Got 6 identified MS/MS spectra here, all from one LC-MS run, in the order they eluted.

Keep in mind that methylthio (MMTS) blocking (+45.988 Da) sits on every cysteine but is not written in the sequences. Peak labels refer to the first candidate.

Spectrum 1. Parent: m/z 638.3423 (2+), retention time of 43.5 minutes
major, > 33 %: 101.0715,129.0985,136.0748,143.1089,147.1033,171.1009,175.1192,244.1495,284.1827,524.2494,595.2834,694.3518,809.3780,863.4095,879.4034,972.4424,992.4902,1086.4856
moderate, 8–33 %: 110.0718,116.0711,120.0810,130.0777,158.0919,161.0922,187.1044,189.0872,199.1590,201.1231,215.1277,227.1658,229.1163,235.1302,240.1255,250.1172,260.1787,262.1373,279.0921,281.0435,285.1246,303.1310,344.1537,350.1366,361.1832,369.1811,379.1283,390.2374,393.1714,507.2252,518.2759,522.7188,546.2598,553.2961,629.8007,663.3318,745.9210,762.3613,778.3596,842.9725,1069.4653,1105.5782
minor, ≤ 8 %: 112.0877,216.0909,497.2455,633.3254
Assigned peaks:
262.1373  y2
390.2374  y3
663.3318  y6
778.3596  y7
879.4034  y8
992.4902  y9
1105.5782  y10
553.2961  y10^2
Best match: GILLTDGSEKDK - 0.90
Monoisotopic mass: 1274.6718 Da | Precursor neutral mass: 1274.670 Da
Apparently also in the isolation window: STNYDVAYGER (2+), giving y1 175.1192, b2 189.0872, b3 303.1310, y3 361.1832, y4 524.2494, y5 595.2834, y6 694.3518, y7 809.3780, y8 972.4424, y9 1086.4856

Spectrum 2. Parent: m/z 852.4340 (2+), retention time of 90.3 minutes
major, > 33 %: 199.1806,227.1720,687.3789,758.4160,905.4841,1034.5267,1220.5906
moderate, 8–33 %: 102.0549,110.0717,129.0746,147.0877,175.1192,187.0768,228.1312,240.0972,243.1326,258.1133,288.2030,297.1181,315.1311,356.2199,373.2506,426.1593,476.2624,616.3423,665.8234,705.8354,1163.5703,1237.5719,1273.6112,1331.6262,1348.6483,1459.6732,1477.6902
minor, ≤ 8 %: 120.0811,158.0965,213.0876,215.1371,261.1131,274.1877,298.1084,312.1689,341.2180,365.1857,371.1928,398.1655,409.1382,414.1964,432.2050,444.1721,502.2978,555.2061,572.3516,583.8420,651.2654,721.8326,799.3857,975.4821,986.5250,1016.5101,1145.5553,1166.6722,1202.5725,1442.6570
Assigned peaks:
175.1192  y1
274.1877  y2
502.2978  y4
616.3423  y5
687.3789  y6
758.4160  y7
905.4841  y8
1034.5267  y9
1163.5703  y10
1220.5906  y11
1348.6483  y12
1477.6902  y13
356.2199  b3
799.3857  b7
1202.5725  b11
1016.5101  y9-18
1145.5553  y10-18
665.8234  y12-18^2
1459.6732  y13-18
199.1806  a2
215.1371  int(LE-28)
243.1326  int(LE)
297.1181  int(EQG-18)
315.1311  int(EQG)
371.1928  int(LEQ)
414.1964  int(ANEV)
444.1721  int(EQGE)
102.0549  imm(E)
120.0811  imm(F)
Best match: ILEQGEEFAANEVVR - 0.99
Monoisotopic mass: 1702.8526 Da | Precursor neutral mass: 1702.853 Da

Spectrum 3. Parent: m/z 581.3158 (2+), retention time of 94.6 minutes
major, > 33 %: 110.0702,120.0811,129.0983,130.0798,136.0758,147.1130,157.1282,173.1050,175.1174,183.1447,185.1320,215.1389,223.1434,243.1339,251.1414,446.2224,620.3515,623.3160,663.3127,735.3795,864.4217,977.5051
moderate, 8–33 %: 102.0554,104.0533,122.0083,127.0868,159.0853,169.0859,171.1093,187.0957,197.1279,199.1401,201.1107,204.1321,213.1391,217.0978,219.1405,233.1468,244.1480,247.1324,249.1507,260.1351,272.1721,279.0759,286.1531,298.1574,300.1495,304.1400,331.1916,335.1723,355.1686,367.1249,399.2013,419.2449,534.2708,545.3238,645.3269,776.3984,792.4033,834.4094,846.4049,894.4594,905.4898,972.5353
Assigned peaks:
175.1174  y1
620.3515  y6
735.3795  y7
864.4217  y8
977.5051  y9
846.4049  y8-18
102.0554  imm(E)
120.0811  imm(F)
Best match: ALLEDGAFAVR - 0.99
Monoisotopic mass: 1160.6190 Da | Precursor neutral mass: 1160.617 Da

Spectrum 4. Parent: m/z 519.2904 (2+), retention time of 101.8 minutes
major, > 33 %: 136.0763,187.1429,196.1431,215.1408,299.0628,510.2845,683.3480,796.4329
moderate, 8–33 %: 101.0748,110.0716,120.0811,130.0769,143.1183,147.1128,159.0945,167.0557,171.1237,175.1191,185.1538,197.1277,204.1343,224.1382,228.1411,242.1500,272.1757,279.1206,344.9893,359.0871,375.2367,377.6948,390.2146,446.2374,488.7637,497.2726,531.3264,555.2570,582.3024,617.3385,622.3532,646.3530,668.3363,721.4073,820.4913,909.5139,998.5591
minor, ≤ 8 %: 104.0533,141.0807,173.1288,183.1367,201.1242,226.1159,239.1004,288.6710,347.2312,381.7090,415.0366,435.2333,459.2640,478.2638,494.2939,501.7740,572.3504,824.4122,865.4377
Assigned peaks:
175.1191  y1
683.3480  y5
796.4329  y6
909.5139  y7
242.1500  b2
224.1382  b2-18
510.2845  p-18^2
110.0716  imm(H)
Best match: QLLEEHIR - 0.95
Monoisotopic mass: 1036.5665 Da | Precursor neutral mass: 1036.566 Da

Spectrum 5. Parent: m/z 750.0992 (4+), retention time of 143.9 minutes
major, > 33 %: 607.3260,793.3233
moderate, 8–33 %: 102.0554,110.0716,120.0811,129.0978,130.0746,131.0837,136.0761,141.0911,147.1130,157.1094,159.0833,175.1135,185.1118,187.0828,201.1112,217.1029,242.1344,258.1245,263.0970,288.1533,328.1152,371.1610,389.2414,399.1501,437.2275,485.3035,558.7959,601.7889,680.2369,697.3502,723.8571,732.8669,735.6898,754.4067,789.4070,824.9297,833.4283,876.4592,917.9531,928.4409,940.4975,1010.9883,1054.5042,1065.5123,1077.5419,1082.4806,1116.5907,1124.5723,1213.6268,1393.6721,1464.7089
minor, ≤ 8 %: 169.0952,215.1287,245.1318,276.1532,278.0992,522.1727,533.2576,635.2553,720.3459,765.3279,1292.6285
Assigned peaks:
147.1130  y1
276.1532  y2
389.2414  y3
754.4067  y6
940.4975  y7
1077.5419  y8
1292.6285  y10
1393.6721  y11
697.3502  y11^2
1464.7089  y12
732.8669  y12^2
789.4070  y13^2
824.9297  y14^2
917.9531  y16^2
1010.9883  y18^2
1054.5042  y19^2
735.6898  y20^3
680.2369  b6
793.3233  b7
723.8571  y12-18^2
131.0837  a2
765.3279  a7
102.0554  imm(E)
110.0716  imm(H)
120.0811  imm(F)
Best match: SACKEDIPSGEGEAIATSQHWFAFLEK - 0.99
Monoisotopic mass: 2996.3684 Da | Precursor neutral mass: 2996.368 Da

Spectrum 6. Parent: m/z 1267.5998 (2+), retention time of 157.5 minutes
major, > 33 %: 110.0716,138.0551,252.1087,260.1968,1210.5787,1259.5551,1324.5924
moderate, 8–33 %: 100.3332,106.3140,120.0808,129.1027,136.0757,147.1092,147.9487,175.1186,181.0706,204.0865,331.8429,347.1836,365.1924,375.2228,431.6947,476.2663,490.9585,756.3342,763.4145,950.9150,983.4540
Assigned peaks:
260.1968  y2
375.2228  y3
476.2663  y4
763.4145  y7
1324.5924  y12
252.1087  b2
365.1924  b3
756.3342  b6
983.4540  b8
1210.5787  b10
129.1027  y1-18
347.1836  b3-18
110.0716  imm(H)
120.0808  imm(F)
Best match: HNLFEDNLNLPCESVSSLTDLK - 0.90
Monoisotopic mass: 2533.1829 Da | Precursor neutral mass: 2533.185 Da

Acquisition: The sample is from Gallus gallus. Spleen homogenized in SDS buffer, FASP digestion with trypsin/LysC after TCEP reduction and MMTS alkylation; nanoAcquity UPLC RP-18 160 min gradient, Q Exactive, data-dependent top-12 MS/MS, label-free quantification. Conditions of this sample: strain: specific-pathogen-free White Leghorn; material: spleen; time: 4 days post-infection. Cleaved with trypsin. MS used: Q Exactive.